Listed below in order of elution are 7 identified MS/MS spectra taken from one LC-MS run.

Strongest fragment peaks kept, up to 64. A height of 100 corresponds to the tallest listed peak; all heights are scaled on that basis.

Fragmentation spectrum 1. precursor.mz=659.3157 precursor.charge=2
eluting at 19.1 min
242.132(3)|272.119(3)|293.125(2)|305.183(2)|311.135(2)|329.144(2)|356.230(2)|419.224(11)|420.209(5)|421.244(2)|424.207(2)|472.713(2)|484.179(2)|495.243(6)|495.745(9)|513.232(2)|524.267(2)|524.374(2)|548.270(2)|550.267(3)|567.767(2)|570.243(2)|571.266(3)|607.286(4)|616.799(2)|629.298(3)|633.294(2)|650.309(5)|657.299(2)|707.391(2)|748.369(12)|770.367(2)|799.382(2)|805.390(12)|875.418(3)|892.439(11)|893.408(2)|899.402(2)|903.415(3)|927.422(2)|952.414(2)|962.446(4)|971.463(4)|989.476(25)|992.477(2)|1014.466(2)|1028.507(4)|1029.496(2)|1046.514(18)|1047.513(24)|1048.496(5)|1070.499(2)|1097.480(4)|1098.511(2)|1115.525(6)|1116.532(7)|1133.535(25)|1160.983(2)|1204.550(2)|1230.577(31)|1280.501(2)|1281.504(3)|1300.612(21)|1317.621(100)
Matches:
1. SPSGPSGSLENGTK (99%)
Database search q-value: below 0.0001
Species: Homo sapiens
Ions assigned:
242.132(3) "unknown"|272.119(3) "b3"|293.125(2) "unknown"|305.183(2) "y3"|311.135(2) "b4-H2O"|329.144(2) "b4"|356.230(2) "unknown"|419.224(11) "y4"|420.209(5) "unknown"|421.244(2) "unknown"|424.207(2) "unknown"|472.713(2) "unknown"|484.179(2) "unknown"|495.243(6) "y10²⁺"|495.745(9) "unknown"|513.232(2) "b6"|524.267(2) "unknown"|524.374(2) "unknown"|548.270(2) "y5"|550.267(3) "unknown"|567.767(2) "unknown"|570.243(2) "b7"|571.266(3) "int. PSGSLE"|607.286(4) "y13-NH3²⁺"|616.799(2) "unknown"|629.298(3) "unknown"|633.294(2) "unknown"|650.309(5) "p-H2O²⁺"|657.299(2) "unknown"|707.391(2) "unknown"|748.369(12) "y7"|770.367(2) "b9"|799.382(2) "unknown"|805.390(12) "y8"|875.418(3) "y9-NH3"|892.439(11) "y9"|893.408(2) "unknown"|899.402(2) "b10"|903.415(3) "unknown"|927.422(2) "unknown"|952.414(2) "unknown"|962.446(4) "unknown"|971.463(4) "y10-H2O"|989.476(25) "y10"|992.477(2) "unknown"|1014.466(2) "unknown"|1028.507(4) "y11-H2O"|1029.496(2) "y11-NH3"|1046.514(18) "y11"|1047.513(24) "unknown"|1048.496(5) "unknown"|1070.499(2) "unknown"|1097.480(4) "unknown"|1098.511(2) "unknown"|1115.525(6) "y12-H2O"|1116.532(7) "y12-NH3"|1133.535(25) "y12"|1160.983(2) "unknown"|1204.550(2) "unknown"|1230.577(31) "y13"|1280.501(2) "unknown"|1281.504(3) "unknown"|1300.612(21) "unknown"|1317.621(100) "p"

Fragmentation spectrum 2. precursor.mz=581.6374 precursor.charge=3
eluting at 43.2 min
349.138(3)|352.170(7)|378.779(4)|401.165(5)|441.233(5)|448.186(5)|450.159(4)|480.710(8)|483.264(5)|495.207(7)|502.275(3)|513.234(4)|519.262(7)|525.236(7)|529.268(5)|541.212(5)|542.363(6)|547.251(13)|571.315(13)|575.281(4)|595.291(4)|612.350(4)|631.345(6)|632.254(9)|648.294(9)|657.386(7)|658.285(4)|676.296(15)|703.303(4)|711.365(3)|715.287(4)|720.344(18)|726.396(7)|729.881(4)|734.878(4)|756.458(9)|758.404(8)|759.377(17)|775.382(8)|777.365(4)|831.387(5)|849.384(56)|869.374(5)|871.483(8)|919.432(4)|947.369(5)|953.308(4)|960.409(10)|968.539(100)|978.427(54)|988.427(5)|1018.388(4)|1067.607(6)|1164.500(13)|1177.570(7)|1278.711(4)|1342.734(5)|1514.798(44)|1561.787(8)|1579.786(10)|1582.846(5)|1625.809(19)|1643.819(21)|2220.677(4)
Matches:
1. VEGDM(ox)KVPDVDIKGPK (99%)
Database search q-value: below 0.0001
Species: Homo sapiens
Ions assigned:
349.138(3) "unknown"|352.170(7) "unknown"|378.779(4) "unknown"|401.165(5) "b4"|441.233(5) "unknown"|448.186(5) "int. GDM(ox)K"|450.159(4) "unknown"|480.710(8) "unknown"|483.264(5) "unknown"|495.207(7) "unknown"|502.275(3) "unknown"|513.234(4) "unknown"|519.262(7) "unknown"|525.236(7) "unknown"|529.268(5) "unknown"|541.212(5) "unknown"|542.363(6) "y5"|547.251(13) "unknown"|571.315(13) "unknown"|575.281(4) "unknown"|595.291(4) "unknown"|612.350(4) "unknown"|631.345(6) "unknown"|632.254(9) "unknown"|648.294(9) "unknown"|657.386(7) "y6"|658.285(4) "b6-H2O"|676.296(15) "b6"|703.303(4) "unknown"|711.365(3) "b7-CH4SO"|715.287(4) "unknown"|720.344(18) "unknown"|726.396(7) "unknown"|729.881(4) "unknown"|734.878(4) "unknown"|756.458(9) "y7"|758.404(8) "unknown"|759.377(17) "unknown"|775.382(8) "unknown"|777.365(4) "unknown"|831.387(5) "unknown"|849.384(56) "unknown"|869.374(5) "unknown"|871.483(8) "y8"|919.432(4) "unknown"|947.369(5) "unknown"|953.308(4) "unknown"|960.409(10) "unknown"|968.539(100) "y9"|978.427(54) "unknown"|988.427(5) "unknown"|1018.388(4) "unknown"|1067.607(6) "y10"|1164.500(13) "unknown"|1177.570(7) "unknown"|1278.711(4) "unknown"|1342.734(5) "y12"|1514.798(44) "y14"|1561.787(8) "unknown"|1579.786(10) "unknown"|1582.846(5) "unknown"|1625.809(19) "y15-H2O"|1643.819(21) "y15"|2220.677(4) "unknown"

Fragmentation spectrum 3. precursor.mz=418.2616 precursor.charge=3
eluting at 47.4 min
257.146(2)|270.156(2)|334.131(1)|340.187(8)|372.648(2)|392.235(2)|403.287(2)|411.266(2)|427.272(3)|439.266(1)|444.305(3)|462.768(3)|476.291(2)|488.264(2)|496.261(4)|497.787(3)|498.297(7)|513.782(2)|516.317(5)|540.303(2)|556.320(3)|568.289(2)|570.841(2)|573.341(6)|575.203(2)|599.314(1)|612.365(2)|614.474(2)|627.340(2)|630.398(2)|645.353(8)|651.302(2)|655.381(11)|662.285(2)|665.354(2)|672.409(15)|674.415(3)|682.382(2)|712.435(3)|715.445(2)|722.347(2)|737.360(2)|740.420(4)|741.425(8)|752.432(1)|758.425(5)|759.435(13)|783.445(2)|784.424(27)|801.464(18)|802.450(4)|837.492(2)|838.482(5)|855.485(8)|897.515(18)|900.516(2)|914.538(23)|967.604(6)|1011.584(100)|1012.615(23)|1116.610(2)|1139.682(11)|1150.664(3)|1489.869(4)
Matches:
1. LKPLEVELRR (99%)
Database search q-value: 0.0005
Species: Homo sapiens
Ions assigned:
257.146(2) "unknown"|270.156(2) "unknown"|334.131(1) "unknown"|340.187(8) "int. PLE"|372.648(2) "unknown"|392.235(2) "unknown"|403.287(2) "unknown"|411.266(2) "unknown"|427.272(3) "y3-NH3"|439.266(1) "unknown"|444.305(3) "y3"|462.768(3) "unknown"|476.291(2) "unknown"|488.264(2) "unknown"|496.261(4) "unknown"|497.787(3) "y8-NH3²⁺"|498.297(7) "int. VELR"|513.782(2) "unknown"|516.317(5) "unknown"|540.303(2) "unknown"|556.320(3) "y4-NH3"|568.289(2) "unknown"|570.841(2) "unknown"|573.341(6) "y4"|575.203(2) "unknown"|599.314(1) "unknown"|612.365(2) "unknown"|614.474(2) "unknown"|627.340(2) "unknown"|630.398(2) "unknown"|645.353(8) "unknown"|651.302(2) "unknown"|655.381(11) "y5-NH3"|662.285(2) "unknown"|665.354(2) "unknown"|672.409(15) "y5"|674.415(3) "unknown"|682.382(2) "unknown"|712.435(3) "unknown"|715.445(2) "unknown"|722.347(2) "unknown"|737.360(2) "unknown"|740.420(4) "unknown"|741.425(8) "unknown"|752.432(1) "unknown"|758.425(5) "unknown"|759.435(13) "unknown"|783.445(2) "y6-H2O"|784.424(27) "y6-NH3"|801.464(18) "y6"|802.450(4) "unknown"|837.492(2) "unknown"|838.482(5) "unknown"|855.485(8) "unknown"|897.515(18) "y7-NH3"|900.516(2) "unknown"|914.538(23) "y7"|967.604(6) "unknown"|1011.584(100) "y8"|1012.615(23) "unknown"|1116.610(2) "unknown"|1139.682(11) "y9"|1150.664(3) "unknown"|1489.869(4) "unknown"

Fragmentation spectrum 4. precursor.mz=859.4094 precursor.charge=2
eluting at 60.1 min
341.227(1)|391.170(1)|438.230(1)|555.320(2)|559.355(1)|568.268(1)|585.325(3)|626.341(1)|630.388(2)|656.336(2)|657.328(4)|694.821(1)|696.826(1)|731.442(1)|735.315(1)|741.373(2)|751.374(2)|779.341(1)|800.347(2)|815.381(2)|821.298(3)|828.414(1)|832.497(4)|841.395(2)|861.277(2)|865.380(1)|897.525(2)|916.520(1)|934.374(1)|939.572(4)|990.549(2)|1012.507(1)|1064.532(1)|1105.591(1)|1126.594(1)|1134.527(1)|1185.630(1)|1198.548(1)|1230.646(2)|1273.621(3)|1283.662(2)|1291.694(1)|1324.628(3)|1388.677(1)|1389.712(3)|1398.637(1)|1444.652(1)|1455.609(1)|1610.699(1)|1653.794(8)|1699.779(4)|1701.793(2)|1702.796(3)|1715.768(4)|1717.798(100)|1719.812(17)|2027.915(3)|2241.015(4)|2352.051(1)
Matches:
1. SEIDM(ox)NDIKAFYQK (90%)
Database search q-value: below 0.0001
Species: Homo sapiens
Ions assigned:
341.227(1) "unknown"|391.170(1) "unknown"|438.230(1) "y3"|555.320(2) "unknown"|559.355(1) "unknown"|568.268(1) "y4-NH3"|585.325(3) "unknown"|626.341(1) "unknown"|630.388(2) "unknown"|656.336(2) "y5"|657.328(4) "unknown"|694.821(1) "y11²⁺"|696.826(1) "unknown"|731.442(1) "unknown"|735.315(1) "unknown"|741.373(2) "unknown"|751.374(2) "y12²⁺"|779.341(1) "unknown"|800.347(2) "unknown"|815.381(2) "unknown"|821.298(3) "b7"|828.414(1) "unknown"|832.497(4) "unknown"|841.395(2) "unknown"|861.277(2) "unknown"|865.380(1) "unknown"|897.525(2) "y7"|916.520(1) "unknown"|934.374(1) "b8"|939.572(4) "unknown"|990.549(2) "unknown"|1012.507(1) "unknown"|1064.532(1) "unknown"|1105.591(1) "unknown"|1126.594(1) "y9"|1134.527(1) "unknown"|1185.630(1) "unknown"|1198.548(1) "unknown"|1230.646(2) "unknown"|1273.621(3) "y10"|1283.662(2) "unknown"|1291.694(1) "unknown"|1324.628(3) "unknown"|1388.677(1) "y11"|1389.712(3) "unknown"|1398.637(1) "unknown"|1444.652(1) "unknown"|1455.609(1) "unknown"|1610.699(1) "unknown"|1653.794(8) "unknown"|1699.779(4) "unknown"|1701.793(2) "unknown"|1702.796(3) "unknown"|1715.768(4) "unknown"|1717.798(100) "p"|1719.812(17) "unknown"|2027.915(3) "unknown"|2241.015(4) "unknown"|2352.051(1) "unknown"

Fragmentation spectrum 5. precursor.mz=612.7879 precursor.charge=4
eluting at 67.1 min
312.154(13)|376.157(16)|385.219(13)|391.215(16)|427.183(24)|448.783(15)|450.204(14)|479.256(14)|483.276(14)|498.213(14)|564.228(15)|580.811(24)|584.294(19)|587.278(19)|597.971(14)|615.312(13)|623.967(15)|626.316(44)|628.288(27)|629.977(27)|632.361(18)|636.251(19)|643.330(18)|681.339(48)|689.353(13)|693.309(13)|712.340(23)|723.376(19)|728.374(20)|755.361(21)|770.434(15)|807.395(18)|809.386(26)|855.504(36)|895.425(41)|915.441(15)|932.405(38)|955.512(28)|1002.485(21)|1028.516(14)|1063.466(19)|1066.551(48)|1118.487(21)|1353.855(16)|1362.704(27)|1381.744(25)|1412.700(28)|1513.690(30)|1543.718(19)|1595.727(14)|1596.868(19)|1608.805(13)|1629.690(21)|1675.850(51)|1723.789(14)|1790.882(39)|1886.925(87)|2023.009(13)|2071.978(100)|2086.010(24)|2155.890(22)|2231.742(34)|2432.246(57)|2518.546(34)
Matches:
1. M(ox)DIDAPDVDVHGPDWHLKM(ox)PK (90%)
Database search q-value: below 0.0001
Species: Homo sapiens
Ions assigned:
312.154(13) "b3-CH4SO"|376.157(16) "b3"|385.219(13) "y6²⁺"|391.215(16) "unknown"|427.183(24) "b4-CH4SO"|448.783(15) "unknown"|450.204(14) "unknown"|479.256(14) "unknown"|483.276(14) "unknown"|498.213(14) "b5-CH4SO"|564.228(15) "unknown"|580.811(24) "unknown"|584.294(19) "y9²⁺"|587.278(19) "unknown"|597.971(14) "unknown"|615.312(13) "unknown"|623.967(15) "unknown"|626.316(44) "unknown"|628.288(27) "unknown"|629.977(27) "unknown"|632.361(18) "unknown"|636.251(19) "unknown"|643.330(18) "unknown"|681.339(48) "y11²⁺"|689.353(13) "unknown"|693.309(13) "unknown"|712.340(23) "unknown"|723.376(19) "unknown"|728.374(20) "unknown"|755.361(21) "unknown"|770.434(15) "unknown"|807.395(18) "unknown"|809.386(26) "unknown"|855.504(36) "unknown"|895.425(41) "y15²⁺"|915.441(15) "unknown"|932.405(38) "unknown"|955.512(28) "y7"|1002.485(21) "unknown"|1028.516(14) "unknown"|1063.466(19) "unknown"|1066.551(48) "unknown"|1118.487(21) "unknown"|1353.855(16) "unknown"|1362.704(27) "unknown"|1381.744(25) "unknown"|1412.700(28) "unknown"|1513.690(30) "unknown"|1543.718(19) "unknown"|1595.727(14) "unknown"|1596.868(19) "unknown"|1608.805(13) "unknown"|1629.690(21) "unknown"|1675.850(51) "unknown"|1723.789(14) "unknown"|1790.882(39) "unknown"|1886.925(87) "y16"|2023.009(13) "unknown"|2071.978(100) "unknown"|2086.010(24) "unknown"|2155.890(22) "unknown"|2231.742(34) "unknown"|2432.246(57) "unknown"|2518.546(34) "unknown"

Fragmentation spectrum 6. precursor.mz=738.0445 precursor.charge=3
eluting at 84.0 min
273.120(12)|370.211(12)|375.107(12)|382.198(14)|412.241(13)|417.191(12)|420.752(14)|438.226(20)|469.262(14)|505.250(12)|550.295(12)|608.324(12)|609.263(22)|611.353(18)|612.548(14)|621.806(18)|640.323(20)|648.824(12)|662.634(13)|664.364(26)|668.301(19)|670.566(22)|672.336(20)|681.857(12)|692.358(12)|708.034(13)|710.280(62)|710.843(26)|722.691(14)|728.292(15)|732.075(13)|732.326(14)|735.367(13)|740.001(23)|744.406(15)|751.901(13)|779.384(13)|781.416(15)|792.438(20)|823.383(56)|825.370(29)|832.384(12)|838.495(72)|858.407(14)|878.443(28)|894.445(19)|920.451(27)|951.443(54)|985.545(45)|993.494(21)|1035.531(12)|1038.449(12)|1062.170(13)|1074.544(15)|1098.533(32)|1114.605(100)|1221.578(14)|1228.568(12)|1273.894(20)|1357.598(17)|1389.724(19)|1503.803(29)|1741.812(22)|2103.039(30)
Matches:
1. IRQNVQVFEFQLTAEDM(ox)K (99%)
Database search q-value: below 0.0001
Species: Homo sapiens
Ions assigned:
273.120(12) "unknown"|370.211(12) "b6²⁺"|375.107(12) "unknown"|382.198(14) "unknown"|412.241(13) "unknown"|417.191(12) "unknown"|420.752(14) "unknown"|438.226(20) "unknown"|469.262(14) "unknown"|505.250(12) "unknown"|550.295(12) "unknown"|608.324(12) "unknown"|609.263(22) "y5"|611.353(18) "b5"|612.548(14) "unknown"|621.806(18) "unknown"|640.323(20) "unknown"|648.824(12) "unknown"|662.634(13) "unknown"|664.364(26) "unknown"|668.301(19) "unknown"|670.566(22) "unknown"|672.336(20) "unknown"|681.857(12) "unknown"|692.358(12) "unknown"|708.034(13) "unknown"|710.280(62) "unknown"|710.843(26) "unknown"|722.691(14) "unknown"|728.292(15) "unknown"|732.075(13) "unknown"|732.326(14) "unknown"|735.367(13) "unknown"|740.001(23) "unknown"|744.406(15) "unknown"|751.901(13) "b12²⁺"|779.384(13) "unknown"|781.416(15) "unknown"|792.438(20) "unknown"|823.383(56) "y7"|825.370(29) "unknown"|832.384(12) "unknown"|838.495(72) "b7"|858.407(14) "unknown"|878.443(28) "unknown"|894.445(19) "unknown"|920.451(27) "unknown"|951.443(54) "y8"|985.545(45) "b8"|993.494(21) "unknown"|1035.531(12) "unknown"|1038.449(12) "unknown"|1062.170(13) "unknown"|1074.544(15) "unknown"|1098.533(32) "y9"|1114.605(100) "b9"|1221.578(14) "unknown"|1228.568(12) "unknown"|1273.894(20) "unknown"|1357.598(17) "y11-NH3"|1389.724(19) "b11"|1503.803(29) "unknown"|1741.812(22) "unknown"|2103.039(30) "unknown"

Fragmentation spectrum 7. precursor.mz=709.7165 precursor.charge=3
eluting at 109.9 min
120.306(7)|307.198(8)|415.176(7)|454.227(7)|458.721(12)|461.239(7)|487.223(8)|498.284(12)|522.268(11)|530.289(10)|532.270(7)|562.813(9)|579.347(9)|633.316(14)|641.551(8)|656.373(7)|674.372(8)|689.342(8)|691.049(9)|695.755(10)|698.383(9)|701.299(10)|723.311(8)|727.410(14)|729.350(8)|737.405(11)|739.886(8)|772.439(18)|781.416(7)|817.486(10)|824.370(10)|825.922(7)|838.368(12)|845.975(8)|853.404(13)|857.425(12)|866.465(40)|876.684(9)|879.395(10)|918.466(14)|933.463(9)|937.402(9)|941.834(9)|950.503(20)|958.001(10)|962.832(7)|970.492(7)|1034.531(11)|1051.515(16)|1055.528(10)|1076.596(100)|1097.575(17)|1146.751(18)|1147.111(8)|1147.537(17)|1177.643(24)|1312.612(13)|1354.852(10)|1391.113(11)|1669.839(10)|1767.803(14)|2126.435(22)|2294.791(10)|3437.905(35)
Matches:
1. VKTYTDELTPIESAVSVFK (90%)
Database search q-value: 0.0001
Species: Homo sapiens
Ions assigned:
120.306(7) "unknown"|307.198(8) "unknown"|415.176(7) "unknown"|454.227(7) "unknown"|458.721(12) "unknown"|461.239(7) "unknown"|487.223(8) "unknown"|498.284(12) "unknown"|522.268(11) "unknown"|530.289(10) "y10-NH3²⁺"|532.270(7) "unknown"|562.813(9) "unknown"|579.347(9) "y5"|633.316(14) "unknown"|641.551(8) "unknown"|656.373(7) "unknown"|674.372(8) "unknown"|689.342(8) "unknown"|691.049(9) "unknown"|695.755(10) "unknown"|698.383(9) "unknown"|701.299(10) "unknown"|723.311(8) "unknown"|727.410(14) "unknown"|729.350(8) "unknown"|737.405(11) "y7"|739.886(8) "unknown"|772.439(18) "unknown"|781.416(7) "unknown"|817.486(10) "unknown"|824.370(10) "unknown"|825.922(7) "unknown"|838.368(12) "unknown"|845.975(8) "unknown"|853.404(13) "unknown"|857.425(12) "unknown"|866.465(40) "y8"|876.684(9) "unknown"|879.395(10) "unknown"|918.466(14) "unknown"|933.463(9) "b8-NH3"|937.402(9) "unknown"|941.834(9) "unknown"|950.503(20) "unknown"|958.001(10) "unknown"|962.832(7) "unknown"|970.492(7) "unknown"|1034.531(11) "unknown"|1051.515(16) "b9"|1055.528(10) "unknown"|1076.596(100) "y10"|1097.575(17) "unknown"|1146.751(18) "unknown"|1147.111(8) "unknown"|1147.537(17) "unknown"|1177.643(24) "y11"|1312.612(13) "unknown"|1354.852(10) "unknown"|1391.113(11) "unknown"|1669.839(10) "unknown"|1767.803(14) "unknown"|2126.435(22) "unknown"|2294.791(10) "unknown"|3437.905(35) "unknown"

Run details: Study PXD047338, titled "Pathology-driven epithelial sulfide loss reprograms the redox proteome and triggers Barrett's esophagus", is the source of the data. organism=Homo sapiens. Experimental condition: material: esophageal biopsy. Enzyme: trypsin. The data come from timsTOF Pro 2.